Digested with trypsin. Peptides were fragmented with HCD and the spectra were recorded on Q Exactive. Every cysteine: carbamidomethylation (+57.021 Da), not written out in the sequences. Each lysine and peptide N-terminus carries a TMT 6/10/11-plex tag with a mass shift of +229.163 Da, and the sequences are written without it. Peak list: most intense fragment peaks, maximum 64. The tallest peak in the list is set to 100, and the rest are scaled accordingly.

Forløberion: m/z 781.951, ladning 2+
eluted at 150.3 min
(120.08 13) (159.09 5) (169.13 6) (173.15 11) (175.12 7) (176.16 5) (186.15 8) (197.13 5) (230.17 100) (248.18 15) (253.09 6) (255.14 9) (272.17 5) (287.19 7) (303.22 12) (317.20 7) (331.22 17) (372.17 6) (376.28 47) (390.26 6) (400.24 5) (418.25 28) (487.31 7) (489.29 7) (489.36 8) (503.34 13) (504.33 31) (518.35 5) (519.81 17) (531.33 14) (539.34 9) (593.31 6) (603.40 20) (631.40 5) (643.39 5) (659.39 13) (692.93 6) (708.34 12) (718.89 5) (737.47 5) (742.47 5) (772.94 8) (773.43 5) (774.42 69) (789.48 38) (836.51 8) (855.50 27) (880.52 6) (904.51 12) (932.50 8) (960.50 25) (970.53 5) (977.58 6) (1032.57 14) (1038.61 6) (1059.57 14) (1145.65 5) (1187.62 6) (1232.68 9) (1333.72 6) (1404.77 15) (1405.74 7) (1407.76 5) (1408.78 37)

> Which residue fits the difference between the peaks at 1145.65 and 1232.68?
Gap: 87.03 | Match: serine (S) | Residue mass: 87.03

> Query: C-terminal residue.
It is lysine (K).

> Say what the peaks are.
230.17: intact tag, 774.42: b5, 376.28: y1, 789.48: y4, 504.33: y2, 418.25: b2, 960.50: b6, 603.40: y3, 331.22: b1, 1059.57: b7, 1032.57: y6, 531.33: b3, 659.39: b4, 503.34: a3, 303.22: a1, 904.51: y5, 1232.68: y8, 772.94: prec-H2O²⁺, 932.50: a6, 487.31: y2-NH3, 390.26: a2, 1187.62: b8, 1145.65: y7, 400.24: b2-H2O, 159.09: imm. W, 631.40: a4

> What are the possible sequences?
TSIQDWVQK [99%]

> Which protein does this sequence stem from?
Haptoglobin (HP, P00738), residues 393 to 401.

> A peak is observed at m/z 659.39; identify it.
At m/z 659.39: b4, corresponding to the first 4 residues (TSIQ), charge 1+.

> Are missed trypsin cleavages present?
There are none.